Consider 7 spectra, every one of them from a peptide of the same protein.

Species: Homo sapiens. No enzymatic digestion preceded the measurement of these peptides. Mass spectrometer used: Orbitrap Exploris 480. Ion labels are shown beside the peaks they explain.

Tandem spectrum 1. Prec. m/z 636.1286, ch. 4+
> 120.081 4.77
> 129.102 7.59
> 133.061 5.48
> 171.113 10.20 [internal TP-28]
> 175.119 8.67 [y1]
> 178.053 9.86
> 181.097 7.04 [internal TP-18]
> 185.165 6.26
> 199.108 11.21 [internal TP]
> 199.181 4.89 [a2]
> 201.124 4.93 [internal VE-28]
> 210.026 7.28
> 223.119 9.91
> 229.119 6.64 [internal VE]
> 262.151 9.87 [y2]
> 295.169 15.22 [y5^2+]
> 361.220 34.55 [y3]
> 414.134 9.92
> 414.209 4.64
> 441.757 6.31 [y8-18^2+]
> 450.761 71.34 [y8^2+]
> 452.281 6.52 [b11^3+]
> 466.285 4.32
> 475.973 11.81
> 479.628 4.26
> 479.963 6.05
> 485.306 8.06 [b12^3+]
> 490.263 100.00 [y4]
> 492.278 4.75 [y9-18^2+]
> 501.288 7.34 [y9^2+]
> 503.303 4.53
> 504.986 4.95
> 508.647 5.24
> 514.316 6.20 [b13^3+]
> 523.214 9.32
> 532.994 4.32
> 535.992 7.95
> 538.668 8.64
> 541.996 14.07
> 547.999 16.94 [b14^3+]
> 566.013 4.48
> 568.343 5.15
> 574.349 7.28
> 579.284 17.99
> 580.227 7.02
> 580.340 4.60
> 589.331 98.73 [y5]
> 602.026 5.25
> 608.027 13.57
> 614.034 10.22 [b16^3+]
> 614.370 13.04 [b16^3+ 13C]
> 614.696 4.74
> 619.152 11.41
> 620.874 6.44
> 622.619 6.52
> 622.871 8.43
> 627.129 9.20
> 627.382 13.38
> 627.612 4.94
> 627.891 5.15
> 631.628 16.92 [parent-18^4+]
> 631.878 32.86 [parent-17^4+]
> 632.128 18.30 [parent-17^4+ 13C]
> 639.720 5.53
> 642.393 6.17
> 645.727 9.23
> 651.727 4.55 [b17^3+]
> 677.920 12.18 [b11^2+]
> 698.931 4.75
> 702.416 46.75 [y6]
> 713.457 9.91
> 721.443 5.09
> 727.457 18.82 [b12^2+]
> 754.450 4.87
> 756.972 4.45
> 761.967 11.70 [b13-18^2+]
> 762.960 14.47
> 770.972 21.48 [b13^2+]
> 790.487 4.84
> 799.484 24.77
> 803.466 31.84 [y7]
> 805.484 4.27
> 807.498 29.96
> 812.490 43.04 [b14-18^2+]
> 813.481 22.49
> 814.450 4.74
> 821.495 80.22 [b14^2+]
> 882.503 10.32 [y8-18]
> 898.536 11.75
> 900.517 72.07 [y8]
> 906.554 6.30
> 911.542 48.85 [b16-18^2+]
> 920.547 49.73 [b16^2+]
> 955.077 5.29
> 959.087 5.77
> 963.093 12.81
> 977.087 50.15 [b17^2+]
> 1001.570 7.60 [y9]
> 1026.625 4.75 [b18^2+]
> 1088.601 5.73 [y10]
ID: LIVRYTRKVPQVSTPTLVEVSR
Estimated confidence: firm, 99%

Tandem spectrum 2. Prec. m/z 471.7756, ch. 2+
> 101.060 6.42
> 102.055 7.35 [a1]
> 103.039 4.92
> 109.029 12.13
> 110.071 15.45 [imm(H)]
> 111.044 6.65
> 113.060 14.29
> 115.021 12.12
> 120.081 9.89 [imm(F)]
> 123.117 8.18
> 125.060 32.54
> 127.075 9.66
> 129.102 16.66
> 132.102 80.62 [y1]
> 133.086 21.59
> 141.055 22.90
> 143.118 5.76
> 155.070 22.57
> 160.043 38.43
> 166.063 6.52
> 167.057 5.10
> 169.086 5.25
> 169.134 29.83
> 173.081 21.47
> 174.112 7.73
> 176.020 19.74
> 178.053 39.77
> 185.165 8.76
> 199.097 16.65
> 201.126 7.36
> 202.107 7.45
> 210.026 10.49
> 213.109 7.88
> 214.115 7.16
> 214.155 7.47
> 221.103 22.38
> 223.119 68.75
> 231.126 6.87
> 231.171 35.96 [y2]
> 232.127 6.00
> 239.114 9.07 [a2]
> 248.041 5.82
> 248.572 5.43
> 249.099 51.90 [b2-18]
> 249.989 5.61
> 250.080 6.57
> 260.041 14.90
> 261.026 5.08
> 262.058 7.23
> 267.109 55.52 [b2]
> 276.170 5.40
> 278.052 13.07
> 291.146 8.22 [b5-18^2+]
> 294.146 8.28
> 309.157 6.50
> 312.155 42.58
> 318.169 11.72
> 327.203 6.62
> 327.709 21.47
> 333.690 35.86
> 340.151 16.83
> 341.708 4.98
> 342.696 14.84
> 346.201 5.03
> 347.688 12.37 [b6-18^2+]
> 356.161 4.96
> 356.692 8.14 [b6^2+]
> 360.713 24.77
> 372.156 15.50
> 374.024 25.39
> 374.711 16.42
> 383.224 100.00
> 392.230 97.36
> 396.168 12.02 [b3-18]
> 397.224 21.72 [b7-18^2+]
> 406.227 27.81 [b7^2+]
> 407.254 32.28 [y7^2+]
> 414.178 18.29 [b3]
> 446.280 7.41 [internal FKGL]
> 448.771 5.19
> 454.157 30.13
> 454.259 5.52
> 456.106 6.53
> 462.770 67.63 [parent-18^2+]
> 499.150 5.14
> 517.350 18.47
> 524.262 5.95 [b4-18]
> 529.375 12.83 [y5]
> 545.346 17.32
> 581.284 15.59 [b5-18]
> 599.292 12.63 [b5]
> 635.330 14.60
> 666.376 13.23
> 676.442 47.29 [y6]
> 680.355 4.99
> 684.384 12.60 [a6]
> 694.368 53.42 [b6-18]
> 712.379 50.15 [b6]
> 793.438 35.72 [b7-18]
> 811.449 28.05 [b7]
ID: EHFKGLVL
Estimated confidence: firm, 99%

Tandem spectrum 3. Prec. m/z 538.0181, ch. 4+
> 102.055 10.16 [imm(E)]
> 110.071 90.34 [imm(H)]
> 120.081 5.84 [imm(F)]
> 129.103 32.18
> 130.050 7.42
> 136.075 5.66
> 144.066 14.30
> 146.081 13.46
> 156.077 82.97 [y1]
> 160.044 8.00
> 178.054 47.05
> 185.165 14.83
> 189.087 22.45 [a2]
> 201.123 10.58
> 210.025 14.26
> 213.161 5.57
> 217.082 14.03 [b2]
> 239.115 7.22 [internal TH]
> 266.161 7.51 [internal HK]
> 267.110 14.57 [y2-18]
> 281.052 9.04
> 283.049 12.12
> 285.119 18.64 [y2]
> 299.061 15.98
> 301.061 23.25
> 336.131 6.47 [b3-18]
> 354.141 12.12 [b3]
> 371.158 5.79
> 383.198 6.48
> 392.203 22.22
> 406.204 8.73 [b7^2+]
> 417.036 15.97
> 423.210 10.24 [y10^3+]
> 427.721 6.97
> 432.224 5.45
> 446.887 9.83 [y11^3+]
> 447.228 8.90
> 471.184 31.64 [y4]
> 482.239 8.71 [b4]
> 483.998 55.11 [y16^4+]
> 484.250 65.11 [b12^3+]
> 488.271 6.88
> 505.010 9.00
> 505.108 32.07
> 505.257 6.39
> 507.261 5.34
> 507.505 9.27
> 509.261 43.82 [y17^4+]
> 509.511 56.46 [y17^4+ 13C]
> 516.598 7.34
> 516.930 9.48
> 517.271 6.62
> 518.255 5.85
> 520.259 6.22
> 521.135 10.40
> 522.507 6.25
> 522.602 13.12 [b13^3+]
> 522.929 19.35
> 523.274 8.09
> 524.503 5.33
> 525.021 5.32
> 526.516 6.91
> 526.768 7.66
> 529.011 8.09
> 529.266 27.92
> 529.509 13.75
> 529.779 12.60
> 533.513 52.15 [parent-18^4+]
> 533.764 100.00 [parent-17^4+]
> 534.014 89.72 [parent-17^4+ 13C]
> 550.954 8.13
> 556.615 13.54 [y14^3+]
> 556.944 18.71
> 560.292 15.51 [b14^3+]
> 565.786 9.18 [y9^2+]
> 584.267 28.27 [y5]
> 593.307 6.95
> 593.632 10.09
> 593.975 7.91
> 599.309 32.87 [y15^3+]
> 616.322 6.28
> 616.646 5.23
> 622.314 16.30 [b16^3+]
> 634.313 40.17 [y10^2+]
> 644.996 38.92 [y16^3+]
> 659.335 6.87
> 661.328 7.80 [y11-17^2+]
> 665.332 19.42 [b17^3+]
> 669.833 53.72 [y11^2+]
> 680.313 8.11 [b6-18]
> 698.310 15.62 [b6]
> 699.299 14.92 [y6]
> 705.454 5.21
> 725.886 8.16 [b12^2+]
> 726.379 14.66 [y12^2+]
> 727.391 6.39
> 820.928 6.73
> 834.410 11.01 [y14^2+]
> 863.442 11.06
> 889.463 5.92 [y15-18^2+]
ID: DTHKSEIAHRFKDLGEEH
Estimated confidence: firm, 99%

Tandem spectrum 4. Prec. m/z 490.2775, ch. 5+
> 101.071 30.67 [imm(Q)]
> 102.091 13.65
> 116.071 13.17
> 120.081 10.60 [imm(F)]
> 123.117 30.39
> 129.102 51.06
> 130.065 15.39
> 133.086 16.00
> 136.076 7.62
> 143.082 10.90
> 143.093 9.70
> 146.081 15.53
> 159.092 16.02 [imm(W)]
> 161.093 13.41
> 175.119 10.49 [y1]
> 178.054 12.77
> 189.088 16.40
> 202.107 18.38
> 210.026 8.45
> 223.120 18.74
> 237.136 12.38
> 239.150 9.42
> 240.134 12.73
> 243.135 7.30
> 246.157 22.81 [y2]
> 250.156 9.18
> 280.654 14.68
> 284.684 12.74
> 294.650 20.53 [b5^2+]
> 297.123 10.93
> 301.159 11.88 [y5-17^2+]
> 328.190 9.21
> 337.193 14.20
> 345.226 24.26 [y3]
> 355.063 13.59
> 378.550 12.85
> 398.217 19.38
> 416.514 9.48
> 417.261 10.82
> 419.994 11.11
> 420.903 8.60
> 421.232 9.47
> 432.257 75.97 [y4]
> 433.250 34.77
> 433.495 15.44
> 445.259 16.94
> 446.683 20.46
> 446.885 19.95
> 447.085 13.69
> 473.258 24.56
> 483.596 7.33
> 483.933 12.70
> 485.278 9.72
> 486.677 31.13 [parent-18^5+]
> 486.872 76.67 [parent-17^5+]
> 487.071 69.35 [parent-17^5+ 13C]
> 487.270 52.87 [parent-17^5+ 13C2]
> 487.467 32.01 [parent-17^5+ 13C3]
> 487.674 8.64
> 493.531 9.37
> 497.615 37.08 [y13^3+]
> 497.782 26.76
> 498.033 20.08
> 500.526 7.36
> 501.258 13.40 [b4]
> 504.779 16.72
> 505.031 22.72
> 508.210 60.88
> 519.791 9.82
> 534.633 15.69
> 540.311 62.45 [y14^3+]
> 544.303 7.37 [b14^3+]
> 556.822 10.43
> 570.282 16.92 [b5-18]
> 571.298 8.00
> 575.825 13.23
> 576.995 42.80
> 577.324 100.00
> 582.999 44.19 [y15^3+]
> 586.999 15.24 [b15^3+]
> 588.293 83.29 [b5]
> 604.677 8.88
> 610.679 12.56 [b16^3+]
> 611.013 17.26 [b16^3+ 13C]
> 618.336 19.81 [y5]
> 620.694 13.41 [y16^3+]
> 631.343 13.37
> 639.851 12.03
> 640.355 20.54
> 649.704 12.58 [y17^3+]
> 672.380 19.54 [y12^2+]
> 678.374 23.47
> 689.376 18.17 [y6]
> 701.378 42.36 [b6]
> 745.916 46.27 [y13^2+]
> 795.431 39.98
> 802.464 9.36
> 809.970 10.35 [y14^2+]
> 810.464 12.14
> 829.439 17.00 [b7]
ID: LRC(+57.02)ASIQKFGERALKAWSVAR
Estimated confidence: firm, 99%

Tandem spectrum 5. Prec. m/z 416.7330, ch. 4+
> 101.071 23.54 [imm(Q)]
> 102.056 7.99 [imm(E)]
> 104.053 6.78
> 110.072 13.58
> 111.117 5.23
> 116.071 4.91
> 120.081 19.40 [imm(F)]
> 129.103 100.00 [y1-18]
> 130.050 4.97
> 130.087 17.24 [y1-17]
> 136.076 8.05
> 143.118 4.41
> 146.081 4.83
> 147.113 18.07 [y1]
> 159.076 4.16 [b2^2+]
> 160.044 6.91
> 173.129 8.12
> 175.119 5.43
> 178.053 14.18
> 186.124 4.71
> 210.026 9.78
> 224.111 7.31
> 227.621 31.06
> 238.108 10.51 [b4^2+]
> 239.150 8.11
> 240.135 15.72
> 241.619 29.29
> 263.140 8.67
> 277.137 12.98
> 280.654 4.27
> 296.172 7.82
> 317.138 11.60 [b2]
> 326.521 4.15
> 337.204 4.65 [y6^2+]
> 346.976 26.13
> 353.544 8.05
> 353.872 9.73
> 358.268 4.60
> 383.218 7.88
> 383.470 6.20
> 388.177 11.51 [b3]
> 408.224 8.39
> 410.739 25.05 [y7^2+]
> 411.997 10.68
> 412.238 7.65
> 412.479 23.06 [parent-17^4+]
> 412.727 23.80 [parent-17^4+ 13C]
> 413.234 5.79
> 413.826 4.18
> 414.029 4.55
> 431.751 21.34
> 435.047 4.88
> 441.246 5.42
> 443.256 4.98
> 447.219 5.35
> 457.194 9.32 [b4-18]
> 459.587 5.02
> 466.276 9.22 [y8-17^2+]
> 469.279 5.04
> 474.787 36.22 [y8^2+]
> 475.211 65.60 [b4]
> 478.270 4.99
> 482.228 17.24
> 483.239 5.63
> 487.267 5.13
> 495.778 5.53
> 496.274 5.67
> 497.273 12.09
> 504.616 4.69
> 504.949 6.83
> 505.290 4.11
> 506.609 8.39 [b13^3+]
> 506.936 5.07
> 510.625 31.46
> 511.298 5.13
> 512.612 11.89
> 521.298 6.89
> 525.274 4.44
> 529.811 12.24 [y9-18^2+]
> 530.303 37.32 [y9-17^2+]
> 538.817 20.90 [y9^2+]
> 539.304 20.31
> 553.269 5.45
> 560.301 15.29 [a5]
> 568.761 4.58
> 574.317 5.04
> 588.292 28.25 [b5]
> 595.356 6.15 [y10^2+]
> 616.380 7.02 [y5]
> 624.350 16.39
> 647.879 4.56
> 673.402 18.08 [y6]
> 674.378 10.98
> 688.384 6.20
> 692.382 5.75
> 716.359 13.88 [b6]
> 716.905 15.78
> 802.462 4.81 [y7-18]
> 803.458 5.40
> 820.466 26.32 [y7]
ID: RC(+57.02)ASIQKFGERALK
Estimated confidence: firm, 99%

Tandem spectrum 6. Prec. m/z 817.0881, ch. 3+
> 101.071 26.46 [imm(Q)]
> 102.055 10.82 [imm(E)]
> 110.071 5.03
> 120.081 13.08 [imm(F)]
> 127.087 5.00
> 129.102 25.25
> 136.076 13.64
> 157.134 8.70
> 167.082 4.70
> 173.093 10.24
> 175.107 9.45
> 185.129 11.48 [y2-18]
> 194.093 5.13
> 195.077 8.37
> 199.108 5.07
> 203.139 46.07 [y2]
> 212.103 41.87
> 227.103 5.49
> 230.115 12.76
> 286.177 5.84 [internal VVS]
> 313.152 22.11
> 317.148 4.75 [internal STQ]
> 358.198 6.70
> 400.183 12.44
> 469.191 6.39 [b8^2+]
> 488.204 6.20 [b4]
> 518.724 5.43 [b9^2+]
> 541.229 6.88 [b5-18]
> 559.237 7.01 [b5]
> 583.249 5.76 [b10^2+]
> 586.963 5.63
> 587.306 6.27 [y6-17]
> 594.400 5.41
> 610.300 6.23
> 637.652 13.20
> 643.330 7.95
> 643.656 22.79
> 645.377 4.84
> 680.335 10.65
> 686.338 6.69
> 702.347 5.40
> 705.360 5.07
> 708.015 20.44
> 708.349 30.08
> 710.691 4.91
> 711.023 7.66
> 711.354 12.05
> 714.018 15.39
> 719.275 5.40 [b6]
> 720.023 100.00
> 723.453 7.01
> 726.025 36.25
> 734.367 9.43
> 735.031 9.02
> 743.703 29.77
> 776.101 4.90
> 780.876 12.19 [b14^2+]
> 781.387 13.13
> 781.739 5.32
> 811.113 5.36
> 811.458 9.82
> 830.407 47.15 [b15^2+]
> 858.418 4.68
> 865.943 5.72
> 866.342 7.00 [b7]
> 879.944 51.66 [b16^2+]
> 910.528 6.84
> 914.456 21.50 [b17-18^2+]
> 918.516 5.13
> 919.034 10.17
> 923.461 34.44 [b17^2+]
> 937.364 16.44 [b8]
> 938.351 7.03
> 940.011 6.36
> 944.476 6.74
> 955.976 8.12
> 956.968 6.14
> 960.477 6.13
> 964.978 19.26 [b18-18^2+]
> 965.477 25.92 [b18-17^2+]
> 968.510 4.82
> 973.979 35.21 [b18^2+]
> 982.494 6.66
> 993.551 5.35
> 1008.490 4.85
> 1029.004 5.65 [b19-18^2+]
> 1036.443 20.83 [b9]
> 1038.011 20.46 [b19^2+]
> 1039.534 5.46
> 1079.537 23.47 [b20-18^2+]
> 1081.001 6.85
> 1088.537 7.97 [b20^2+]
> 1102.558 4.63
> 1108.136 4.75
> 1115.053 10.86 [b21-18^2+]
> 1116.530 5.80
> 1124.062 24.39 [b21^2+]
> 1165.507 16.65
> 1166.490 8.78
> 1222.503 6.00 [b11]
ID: DDKEAC(+57.02)FAVEGPKLVVSTQTALA
Estimated confidence: good, 90%

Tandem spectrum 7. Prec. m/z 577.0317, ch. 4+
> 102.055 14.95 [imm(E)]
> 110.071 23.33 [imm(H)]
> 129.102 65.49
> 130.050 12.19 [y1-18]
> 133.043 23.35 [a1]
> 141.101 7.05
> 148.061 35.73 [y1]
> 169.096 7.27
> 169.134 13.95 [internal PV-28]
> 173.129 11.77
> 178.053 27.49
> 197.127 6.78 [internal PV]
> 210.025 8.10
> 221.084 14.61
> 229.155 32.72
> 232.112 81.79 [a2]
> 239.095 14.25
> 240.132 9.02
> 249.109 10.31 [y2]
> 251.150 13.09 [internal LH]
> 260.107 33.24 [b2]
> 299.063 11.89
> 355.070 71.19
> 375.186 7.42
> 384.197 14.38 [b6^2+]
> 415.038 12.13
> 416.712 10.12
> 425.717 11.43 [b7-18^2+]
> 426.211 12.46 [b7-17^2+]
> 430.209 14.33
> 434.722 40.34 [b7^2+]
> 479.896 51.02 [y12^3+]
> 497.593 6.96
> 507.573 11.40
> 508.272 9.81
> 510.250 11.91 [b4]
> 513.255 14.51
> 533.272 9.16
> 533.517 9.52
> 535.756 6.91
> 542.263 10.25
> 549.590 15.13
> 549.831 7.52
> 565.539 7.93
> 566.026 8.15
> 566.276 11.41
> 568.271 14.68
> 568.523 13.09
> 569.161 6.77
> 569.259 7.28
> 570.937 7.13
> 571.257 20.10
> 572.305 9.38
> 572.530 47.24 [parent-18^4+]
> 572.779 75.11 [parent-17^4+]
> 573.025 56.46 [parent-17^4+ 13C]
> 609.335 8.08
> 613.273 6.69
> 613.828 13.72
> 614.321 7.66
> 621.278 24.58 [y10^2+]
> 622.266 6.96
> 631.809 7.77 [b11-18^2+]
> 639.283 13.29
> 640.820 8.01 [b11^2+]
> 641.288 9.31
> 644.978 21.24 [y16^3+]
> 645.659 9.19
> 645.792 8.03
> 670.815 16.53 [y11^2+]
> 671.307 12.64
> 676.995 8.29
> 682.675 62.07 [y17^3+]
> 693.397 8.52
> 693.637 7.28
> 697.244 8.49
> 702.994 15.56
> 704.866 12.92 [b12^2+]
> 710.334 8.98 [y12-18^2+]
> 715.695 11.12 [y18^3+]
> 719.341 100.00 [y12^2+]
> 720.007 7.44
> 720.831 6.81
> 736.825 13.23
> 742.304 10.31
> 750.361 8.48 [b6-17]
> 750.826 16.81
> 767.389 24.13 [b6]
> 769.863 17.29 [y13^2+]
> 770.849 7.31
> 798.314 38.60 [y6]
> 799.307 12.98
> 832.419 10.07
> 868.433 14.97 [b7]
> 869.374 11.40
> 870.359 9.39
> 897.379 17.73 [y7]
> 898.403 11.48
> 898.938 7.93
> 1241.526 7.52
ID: C(+57.02)VLHEKTPVSEKVTKC(+57.02)C(+57.02)TE
Estimated confidence: firm, 99%

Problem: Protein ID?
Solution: Albumin (ALB, P02769, Bos taurus).

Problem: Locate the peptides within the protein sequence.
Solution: DTHKSEIAHRFKDLGEEH (25-42), EHFKGLVL (41-48), LRCASIQKFGERALKAWSVAR (221-241), RCASIQKFGERALK (222-235), LIVRYTRKVPQVSTPTLVEVSR (430-451), CVLHEKTPVSEKVTKCCTE (484-502), DDKEACFAVEGPKLVVSTQTALA (585-607).

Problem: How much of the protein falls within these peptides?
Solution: The protein has 607 residues and they cover 109 of them (18%).